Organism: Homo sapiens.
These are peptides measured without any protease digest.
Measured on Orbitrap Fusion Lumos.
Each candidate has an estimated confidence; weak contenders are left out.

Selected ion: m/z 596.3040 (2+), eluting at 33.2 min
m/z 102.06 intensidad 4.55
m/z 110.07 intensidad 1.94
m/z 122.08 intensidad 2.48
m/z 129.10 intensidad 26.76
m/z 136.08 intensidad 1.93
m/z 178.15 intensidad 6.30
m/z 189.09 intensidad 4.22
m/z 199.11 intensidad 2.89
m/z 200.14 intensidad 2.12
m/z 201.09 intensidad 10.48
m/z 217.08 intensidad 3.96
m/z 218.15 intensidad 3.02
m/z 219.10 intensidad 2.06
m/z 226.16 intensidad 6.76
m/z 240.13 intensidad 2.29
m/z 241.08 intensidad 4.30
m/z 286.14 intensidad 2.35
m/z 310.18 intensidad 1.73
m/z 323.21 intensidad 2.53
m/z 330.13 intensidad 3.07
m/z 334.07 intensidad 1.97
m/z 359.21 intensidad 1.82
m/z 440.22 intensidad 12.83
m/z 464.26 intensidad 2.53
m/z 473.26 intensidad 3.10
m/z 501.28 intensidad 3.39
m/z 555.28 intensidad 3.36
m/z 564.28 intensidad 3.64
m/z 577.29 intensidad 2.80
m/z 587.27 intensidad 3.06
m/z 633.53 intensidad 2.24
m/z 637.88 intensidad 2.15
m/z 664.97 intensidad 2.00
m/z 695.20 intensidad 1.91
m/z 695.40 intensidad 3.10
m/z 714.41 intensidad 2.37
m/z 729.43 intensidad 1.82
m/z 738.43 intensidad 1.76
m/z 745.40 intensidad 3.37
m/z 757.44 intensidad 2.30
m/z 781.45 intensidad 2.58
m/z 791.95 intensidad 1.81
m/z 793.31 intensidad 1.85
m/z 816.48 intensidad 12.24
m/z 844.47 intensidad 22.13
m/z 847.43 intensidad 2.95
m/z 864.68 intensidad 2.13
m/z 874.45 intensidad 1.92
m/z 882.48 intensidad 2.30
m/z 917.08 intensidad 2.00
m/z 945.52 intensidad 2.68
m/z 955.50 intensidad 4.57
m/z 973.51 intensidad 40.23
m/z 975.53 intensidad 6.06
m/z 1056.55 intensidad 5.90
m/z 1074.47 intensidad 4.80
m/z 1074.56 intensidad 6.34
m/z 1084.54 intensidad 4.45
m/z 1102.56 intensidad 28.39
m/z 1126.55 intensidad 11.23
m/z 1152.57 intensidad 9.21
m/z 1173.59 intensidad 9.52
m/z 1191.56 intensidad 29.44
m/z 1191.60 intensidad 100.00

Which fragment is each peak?
219.10,y(2) +EA
847.43,y(7)
975.53,y(8) +K
217.08,b(2) +SE
501.28,b(4) +KR
745.40,b(6) +PF
844.47,b(7) +V
973.51,b(8) +E
1102.56,b(9) +E
201.09,y(2)-H2O
330.13,y(3)-H2O
955.50,b(8)-H2O
1084.54,b(9)-H2O
189.09,a(2)
816.48,a(7)
945.52,a(8)
1074.56,a(9)
1191.60,parent
102.06,Imm-E

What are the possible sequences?
SEKRPFVEEA (prob. 0.99)

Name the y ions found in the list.
y2, y7 and y8.

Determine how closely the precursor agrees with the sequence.
+0.2 ppm, based on a calculated m/z of 596.3039.

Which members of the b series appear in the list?
b2, b4, b6, b7, b8 and b9.

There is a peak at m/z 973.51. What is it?
The ion b(8) gives the peak at m/z 973.51; it corresponds to the first 8 residues (SEKRPFVE), charge 1+.